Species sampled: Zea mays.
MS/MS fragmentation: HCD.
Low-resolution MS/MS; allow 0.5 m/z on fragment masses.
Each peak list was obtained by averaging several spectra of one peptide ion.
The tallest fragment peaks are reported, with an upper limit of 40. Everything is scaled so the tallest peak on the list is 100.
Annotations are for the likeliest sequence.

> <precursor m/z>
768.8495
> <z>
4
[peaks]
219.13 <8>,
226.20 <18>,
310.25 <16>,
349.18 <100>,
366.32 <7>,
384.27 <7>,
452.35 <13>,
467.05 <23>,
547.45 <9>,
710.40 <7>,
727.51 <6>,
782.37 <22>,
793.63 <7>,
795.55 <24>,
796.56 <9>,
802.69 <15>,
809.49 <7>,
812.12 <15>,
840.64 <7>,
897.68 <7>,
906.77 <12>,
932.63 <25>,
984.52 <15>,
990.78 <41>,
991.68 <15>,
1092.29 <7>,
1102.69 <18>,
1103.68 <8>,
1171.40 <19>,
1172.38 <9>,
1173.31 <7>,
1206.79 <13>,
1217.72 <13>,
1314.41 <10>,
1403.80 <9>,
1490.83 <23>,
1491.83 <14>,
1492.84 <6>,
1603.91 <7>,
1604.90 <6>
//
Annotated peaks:
310.25  y2 +YK
452.35  y4 +AA
795.55  y7 +LTE
932.63  y8 +H
467.05  y8^2
1102.69  y10 +GI
1217.72  y11 +D
1403.80  y12 +W
1490.83  y13 +S
1603.91  y14 +L
802.69  y14^2
906.77  y16^2 +AH
990.78  y18^2 +PA
1171.40  y21^2 +C(cam)SN
1206.79  y22^2 +A
1314.41  y25^2 +GAS
349.18  b3 +C(cam)GM
547.45  b11^2
793.63  y14-H2O^2
897.68  y16-H2O^2
796.56  y7 iso1
1103.68  y10 iso1
1491.83  y13 iso1
1604.90  y14 iso1
Top hit: C(cam)GMPGASAC(cam)SNPAAHLSWDGIHLTEAAYK - 99%